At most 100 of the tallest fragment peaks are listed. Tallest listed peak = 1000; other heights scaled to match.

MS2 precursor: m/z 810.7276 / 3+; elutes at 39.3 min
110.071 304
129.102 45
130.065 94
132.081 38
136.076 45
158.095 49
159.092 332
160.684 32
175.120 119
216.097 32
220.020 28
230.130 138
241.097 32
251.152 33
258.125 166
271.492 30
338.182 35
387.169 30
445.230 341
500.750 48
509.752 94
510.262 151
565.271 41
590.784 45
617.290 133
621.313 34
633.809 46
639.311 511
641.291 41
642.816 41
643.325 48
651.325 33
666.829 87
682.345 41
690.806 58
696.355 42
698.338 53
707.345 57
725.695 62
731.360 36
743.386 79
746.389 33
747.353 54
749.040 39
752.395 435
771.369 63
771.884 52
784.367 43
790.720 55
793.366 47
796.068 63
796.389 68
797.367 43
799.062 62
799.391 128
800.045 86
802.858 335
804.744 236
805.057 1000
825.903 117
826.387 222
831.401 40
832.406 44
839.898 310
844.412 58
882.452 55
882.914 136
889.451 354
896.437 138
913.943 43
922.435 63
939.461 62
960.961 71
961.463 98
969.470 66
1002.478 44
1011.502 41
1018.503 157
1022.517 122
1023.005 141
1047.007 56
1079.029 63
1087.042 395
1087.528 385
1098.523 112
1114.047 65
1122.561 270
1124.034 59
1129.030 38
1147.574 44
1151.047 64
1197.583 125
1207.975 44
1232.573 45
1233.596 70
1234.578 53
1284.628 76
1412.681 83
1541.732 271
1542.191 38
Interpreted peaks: imm. H at 110.071 | imm. Y at 136.076 | y1-NH3 at 158.095 | imm. W at 159.092 | y1 at 175.120 | int(SQ) at 216.097 | a2 at 230.130 | int(HI) at 251.152 | b2 at 258.125 | y2 at 338.182 | b3 at 387.169 | y7++ at 445.230 | y8-H2O++ at 500.750 | y8++ at 509.752 | y4 at 510.262 | y9-NH3++ at 565.271 | b10-NH3++ at 590.784 | y10++ at 617.290 | b11-H2O++ at 633.809 | y5 at 639.311 | b11++ at 642.816 | y11++ at 666.829 | b12-NH3++ at 698.338 | y12++ at 731.360 | b6 at 743.386 | y6 at 752.395 | b13++ at 771.369 | precursor-NH3+++ at 805.057 | b14++ at 839.898 | y14++ at 844.412 | y7 at 889.451 | b15++ at 896.437 | y15-NH3++ at 913.943 | y15++ at 922.435 | b16++ at 960.961 | b16++ isotope at 961.463 | b8 at 969.470 | b17-H2O++ at 1002.478 | y8 at 1018.503 | y17++ at 1022.517 | b18++ at 1047.007 | y18++ at 1087.042 | b9 at 1098.523 | y19-NH3++ at 1114.047 | y19++ at 1122.561 | b10 at 1197.583 | y10 at 1233.596 | b11 at 1284.628 | b12 at 1412.681 | b13 at 1541.732
Rank 1: WAETVRPEEVSQEHIETAYR [99%]
Elemental formula: C106H160N30O36
Intensity explained: 67%
Backbone bonds with an ion: 16 of 19
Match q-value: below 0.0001
Species: Mus musculus
Observed mass: 2429.161 Da

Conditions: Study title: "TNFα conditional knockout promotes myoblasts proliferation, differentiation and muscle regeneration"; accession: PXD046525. The sample was sourced from Mus musculus. Conditions of this sample: material: primary myoblasts; genotype: floxed control (Tnf flox); time: 2 days differentiation; extract: nuclear protein fraction. For digestion, trypsin was used. Instrument and fragmentation method: Orbitrap Exploris 480, HCD.